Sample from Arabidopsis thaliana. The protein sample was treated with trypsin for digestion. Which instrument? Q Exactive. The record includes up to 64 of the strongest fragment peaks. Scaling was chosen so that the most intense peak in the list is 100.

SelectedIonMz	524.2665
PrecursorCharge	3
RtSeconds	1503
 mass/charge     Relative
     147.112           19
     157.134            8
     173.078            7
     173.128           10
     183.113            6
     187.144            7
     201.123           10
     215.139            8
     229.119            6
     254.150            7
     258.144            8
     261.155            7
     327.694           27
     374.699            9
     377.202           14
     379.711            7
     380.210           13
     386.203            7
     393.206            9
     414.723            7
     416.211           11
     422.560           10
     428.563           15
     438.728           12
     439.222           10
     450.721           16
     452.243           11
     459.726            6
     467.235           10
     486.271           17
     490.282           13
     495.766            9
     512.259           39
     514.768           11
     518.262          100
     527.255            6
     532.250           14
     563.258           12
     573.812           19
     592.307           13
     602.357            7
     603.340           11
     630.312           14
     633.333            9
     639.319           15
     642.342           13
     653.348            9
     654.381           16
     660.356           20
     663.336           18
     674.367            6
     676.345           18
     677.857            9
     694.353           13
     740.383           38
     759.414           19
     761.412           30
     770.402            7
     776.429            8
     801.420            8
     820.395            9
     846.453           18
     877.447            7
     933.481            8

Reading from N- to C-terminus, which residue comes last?
Lysine, i.e. K.

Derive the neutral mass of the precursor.
(m/z − 1.00728) × 3 = 1569.778 Da.

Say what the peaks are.
m/z 518.262: precursor-H2O(3+)
m/z 740.383: y(6)
m/z 147.112: y(1)
m/z 573.812: y(10)(2+)
m/z 676.345: b(7)-H2O
m/z 450.721: b(9)-H2O(2+)
m/z 428.563: y(11)(3+)
m/z 639.319: b(12)-H2O(2+)
m/z 377.202: y(3)
m/z 532.250: b(10)-H2O(2+)
m/z 642.342: y(11)(2+)
m/z 490.282: y(4)
m/z 694.353: b(7)
m/z 563.258: b(6)-H2O
m/z 416.211: b(8)(2+)
m/z 452.243: y(12)(3+)
m/z 439.222: y(7)(2+)
m/z 653.348: y(5)
m/z 677.857: y(12)(2+)
m/z 495.766: y(8)(2+)
m/z 633.333: y(11)-H2O(2+)
m/z 258.144: y(2)-H2O
m/z 215.139: int(IT)
m/z 187.144: int(IT-CO)
m/z 877.447: y(7)
m/z 459.726: b(9)(2+)

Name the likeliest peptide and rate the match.
ESAHGVLHSYITEK
Est. probability: 99%